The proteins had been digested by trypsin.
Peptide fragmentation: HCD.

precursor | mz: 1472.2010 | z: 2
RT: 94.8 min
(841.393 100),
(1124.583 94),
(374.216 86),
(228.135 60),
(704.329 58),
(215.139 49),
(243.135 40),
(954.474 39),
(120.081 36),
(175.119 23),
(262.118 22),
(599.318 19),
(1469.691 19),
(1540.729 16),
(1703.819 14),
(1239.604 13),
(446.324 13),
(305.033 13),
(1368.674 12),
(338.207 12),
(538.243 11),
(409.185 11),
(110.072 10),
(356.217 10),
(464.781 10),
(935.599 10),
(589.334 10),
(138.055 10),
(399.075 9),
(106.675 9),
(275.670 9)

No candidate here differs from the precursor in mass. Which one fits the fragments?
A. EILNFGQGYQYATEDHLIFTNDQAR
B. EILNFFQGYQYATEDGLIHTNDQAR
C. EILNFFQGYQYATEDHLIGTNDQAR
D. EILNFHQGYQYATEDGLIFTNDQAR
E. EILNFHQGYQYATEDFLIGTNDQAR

Option B: EILNFFQGYQYATEDGLIHTNDQAR.

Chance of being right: 99%
Peak labels:
841.39 → y7
1124.58 → y10
374.22 → y3
228.14 → internal-LN
704.33 → y6
215.14 → a2
243.14 → b2
954.47 → y8
120.08 → imm(F)
175.12 → y1
262.12 → internal-NF
599.32 → b5-H2O
1469.69 → y13
1540.73 → y14
1703.82 → y15
1239.60 → y11
1368.67 → y12
338.21 → b3-H2O
409.19 → internal-NFF
110.07 → imm(H)
356.22 → b3